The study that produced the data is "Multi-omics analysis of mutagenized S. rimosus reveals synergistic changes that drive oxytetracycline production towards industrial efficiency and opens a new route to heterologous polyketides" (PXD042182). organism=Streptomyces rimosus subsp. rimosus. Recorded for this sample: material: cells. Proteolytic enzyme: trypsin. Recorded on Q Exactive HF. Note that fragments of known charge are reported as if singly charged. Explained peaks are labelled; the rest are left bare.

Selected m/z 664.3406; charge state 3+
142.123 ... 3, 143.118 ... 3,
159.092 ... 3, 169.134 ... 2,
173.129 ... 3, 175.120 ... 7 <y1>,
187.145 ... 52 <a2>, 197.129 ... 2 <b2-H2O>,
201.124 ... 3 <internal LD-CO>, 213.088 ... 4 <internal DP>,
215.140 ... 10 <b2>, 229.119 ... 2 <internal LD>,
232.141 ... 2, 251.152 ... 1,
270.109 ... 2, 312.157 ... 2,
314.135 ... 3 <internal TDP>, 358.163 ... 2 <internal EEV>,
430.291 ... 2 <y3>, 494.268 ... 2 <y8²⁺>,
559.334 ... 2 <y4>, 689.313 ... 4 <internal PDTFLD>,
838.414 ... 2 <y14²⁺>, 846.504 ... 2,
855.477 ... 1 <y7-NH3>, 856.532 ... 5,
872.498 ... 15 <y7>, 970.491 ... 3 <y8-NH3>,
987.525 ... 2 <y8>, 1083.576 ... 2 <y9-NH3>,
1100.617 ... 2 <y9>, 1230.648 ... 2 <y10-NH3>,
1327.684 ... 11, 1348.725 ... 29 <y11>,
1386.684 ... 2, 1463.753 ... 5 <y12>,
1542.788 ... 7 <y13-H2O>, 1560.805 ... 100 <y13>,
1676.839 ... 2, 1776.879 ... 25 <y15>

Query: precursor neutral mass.
1990.000 Da, calculated as (m/z − 1.00728) × 3.

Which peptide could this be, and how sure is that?
TITDPDTFLDALEEVRR
Match probability: 99%

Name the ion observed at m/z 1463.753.
The signal at m/z 1463.753 corresponds to y12, namely the last 12 residues (DTFLDALEEVRR), charge 1+.

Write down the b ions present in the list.
b2.